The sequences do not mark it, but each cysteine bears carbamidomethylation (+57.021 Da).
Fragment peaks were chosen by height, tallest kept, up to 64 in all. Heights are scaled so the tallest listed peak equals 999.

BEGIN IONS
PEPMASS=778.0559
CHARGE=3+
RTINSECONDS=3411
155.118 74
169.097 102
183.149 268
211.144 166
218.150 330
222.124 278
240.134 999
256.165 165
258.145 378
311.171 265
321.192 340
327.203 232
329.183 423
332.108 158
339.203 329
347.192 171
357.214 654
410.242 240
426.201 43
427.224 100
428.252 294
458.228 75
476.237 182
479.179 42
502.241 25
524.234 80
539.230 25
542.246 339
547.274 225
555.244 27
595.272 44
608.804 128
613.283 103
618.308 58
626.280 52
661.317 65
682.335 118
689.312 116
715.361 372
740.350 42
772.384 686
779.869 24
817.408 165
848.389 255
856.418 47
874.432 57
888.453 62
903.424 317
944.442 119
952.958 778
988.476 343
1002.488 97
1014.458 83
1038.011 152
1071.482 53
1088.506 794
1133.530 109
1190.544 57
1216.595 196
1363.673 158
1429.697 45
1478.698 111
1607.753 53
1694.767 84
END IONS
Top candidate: EKVAPLSEDFKGQMGPAAEEAK
Conf.: 99%
Other contenders: none
Modified residues: none
Precursor mass error: +1.8 ppm
Intensity explained: 78%
Bonds covered: 17 of 21
Neutral mass: 2331.146 Da
Stretches of unproven order: E1-K2, P5-L6, G12-Q13, A21-K22
Ion assignments:
| m/z | ion |
|---|---|
| 169.10 | internal AP |
| 183.15 | internal PL-CO |
| 211.14 | internal PL |
| 218.15 | y2 |
| 240.13 | b2-H2O |
| 258.15 | b2 |
| 329.18 | y3-H2O |
| 332.11 | internal SED |
| 339.20 | b3-H2O |
| 347.19 | y3 |
| 357.21 | b3 |
| 410.24 | b4-H2O |
| 428.25 | b4 |
| 458.23 | y4-H2O |
| 476.24 | y4 |
| 479.18 | internal SEDF |
| 542.25 | internal PLSED |
| 547.27 | y5 |
| 608.80 | y12++ |
| 618.31 | y6 |
| 682.34 | y13++ |
| 689.31 | internal PLSEDF |
| 715.36 | y7 |
| 772.38 | y8 |
| 903.42 | y9 |
| 944.44 | y18-NH3++ |
| 952.96 | y18++ |
| 988.48 | y19++ |
| 1014.46 | y10-NH3 |
| 1038.01 | y20++ |
| 1071.48 | y11-NH3 |
| 1088.51 | y11 |
| 1216.60 | y12 |
| 1363.67 | y13 |
| 1478.70 | y14 |
| 1607.75 | y15 |
| 1694.77 | y16 |

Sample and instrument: The sample under study is from Salmo salar. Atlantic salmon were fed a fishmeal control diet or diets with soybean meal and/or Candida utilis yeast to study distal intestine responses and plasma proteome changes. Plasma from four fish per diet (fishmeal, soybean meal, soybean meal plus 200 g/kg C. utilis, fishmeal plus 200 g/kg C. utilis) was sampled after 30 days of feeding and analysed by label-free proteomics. Sample details: material: blood plasma. Enzymatic digestion was performed using trypsin. Tandem mass spectra were obtained on Q Exactive.